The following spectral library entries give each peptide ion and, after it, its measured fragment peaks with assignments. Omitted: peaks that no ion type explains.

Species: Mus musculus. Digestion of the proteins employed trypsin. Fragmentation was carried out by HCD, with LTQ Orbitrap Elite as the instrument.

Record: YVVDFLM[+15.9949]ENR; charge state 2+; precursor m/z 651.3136
120.080 (I=31) <immonium F>
136.075 (I=49) <immonium Y>
175.118 (I=13) <y1>
235.143 (I=100) <a2>
263.138 (I=89) <b2>
362.211 (I=8) <b3>
413.200 (I=11) <y6 2+>
477.233 (I=11) <b4>
520.249 (I=10) <y8 2+>
565.235 (I=19) <y4>
624.295 (I=10) <b5>
678.327 (I=15) <y5>
825.390 (I=22) <y6>
876.419 (I=9) <y7-CH4SO>
940.419 (I=46) <y7>
975.493 (I=10) <y8-CH4SO>
1039.485 (I=75) <y8>
Probability: 99%

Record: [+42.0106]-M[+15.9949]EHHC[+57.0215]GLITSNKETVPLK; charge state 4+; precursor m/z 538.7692
190.052 (I=17) <b1>
357.249 (I=69) <y3>
405.637 (I=35) <b6 2+>
462.178 (I=50) <b7 2+>
522.768 (I=100) <parent-CH4SO 4+>
523.019 (I=85) <parent-CH4SO 4+ 13C>
534.263 (I=36) <parent-H2O 4+>
534.513 (I=59) <parent-NH3 4+>
534.763 (I=60) <parent-NH3 4+ 13C>
557.363 (I=33) <y5>
558.813 (I=28) <y10 2+>
560.240 (I=15) <b9-H2O 2+>
615.360 (I=42) <y11 2+>
655.005 (I=41) <y17 3+>
686.407 (I=48) <y6>
700.407 (I=14) <y13 2+>
700.915 (I=15) <y13 2+ 13C>
780.429 (I=19) <y14 2+>
798.353 (I=14) <b13 2+>
923.355 (I=21) <b7>
Probability: 99%

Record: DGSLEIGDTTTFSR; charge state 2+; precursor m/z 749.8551
173.128 (I=6) <int. SL-CO>
201.123 (I=5) <int. SL>
215.139 (I=9) <int. LE-CO>
242.076 (I=9) <b3-H2O>
243.134 (I=8) <int. LE>
260.087 (I=18) <b3>
262.151 (I=5) <y2>
330.165 (I=5) <int. SLE>
355.162 (I=18) <b4-H2O>
373.172 (I=8) <b4>
484.204 (I=19) <b5-H2O>
502.214 (I=42) <b5>
597.289 (I=8) <b6-H2O>
611.315 (I=8) <y5>
615.297 (I=7) <b6>
712.364 (I=18) <y6>
740.855 (I=4) <parent-H2O 2+>
827.388 (I=12) <y7>
866.408 (I=5) <y8-H2O>
884.411 (I=100) <y8>
888.405 (I=7) <b9>
997.494 (I=66) <y9>
1108.536 (I=5) <y10-H2O>
1126.533 (I=29) <y10>
Probability: 99%